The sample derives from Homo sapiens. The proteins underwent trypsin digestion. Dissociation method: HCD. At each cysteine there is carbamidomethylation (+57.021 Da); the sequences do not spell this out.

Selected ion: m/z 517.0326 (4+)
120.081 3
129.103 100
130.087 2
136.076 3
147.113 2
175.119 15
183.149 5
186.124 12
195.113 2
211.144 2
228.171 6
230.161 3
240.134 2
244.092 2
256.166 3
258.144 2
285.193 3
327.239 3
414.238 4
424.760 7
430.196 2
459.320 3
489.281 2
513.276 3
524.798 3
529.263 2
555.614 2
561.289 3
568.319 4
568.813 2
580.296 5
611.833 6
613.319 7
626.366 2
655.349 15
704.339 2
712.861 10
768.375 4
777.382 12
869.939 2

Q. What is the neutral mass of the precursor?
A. 2064.101 Da, calculated as (m/z − 1.00728) × 4.

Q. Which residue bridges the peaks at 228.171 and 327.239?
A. The separation is 99.068, consistent with valine (V) at residue mass 99.068.

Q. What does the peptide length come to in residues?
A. Number of residues: 18.

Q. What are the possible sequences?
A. VKVGKEDSSSAEFLEKRR (0.99)

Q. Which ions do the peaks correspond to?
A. 120.08 (immonium F), 175.12 (y_1), 186.12 (internal-GK), 211.14 (b_2-NH3), 228.17 (b_2), 230.16 (y_3^2+), 240.13 (internal-KE-H2O), 258.14 (internal-KE), 285.19 (internal-KVG), 327.24 (b_3), 414.24 (internal-VGKE), 424.76 (y_6^2+), 430.20 (internal-GKED), 459.32 (y_3), 489.28 (y_7^2+), 524.80 (y_8^2+), 561.29 (y_14^3+), 568.32 (y_9^2+), 580.30 (y_15^3+), 611.83 (y_10^2+), 613.32 (y_16^3+), 655.35 (y_11^2+), 712.86 (y_12^2+), 768.38 (y_13-H2O^2+), 777.38 (y_13^2+), 869.94 (y_15^2+)

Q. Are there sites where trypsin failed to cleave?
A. 4; cleavage was missed after K2, K5, K16 and R17.

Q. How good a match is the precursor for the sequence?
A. The calculated m/z comes out at 517.0314, for an error of +2.4 ppm.

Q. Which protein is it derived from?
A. Sorting nexin-1 (SNX1, Q13596), residues 222 to 239.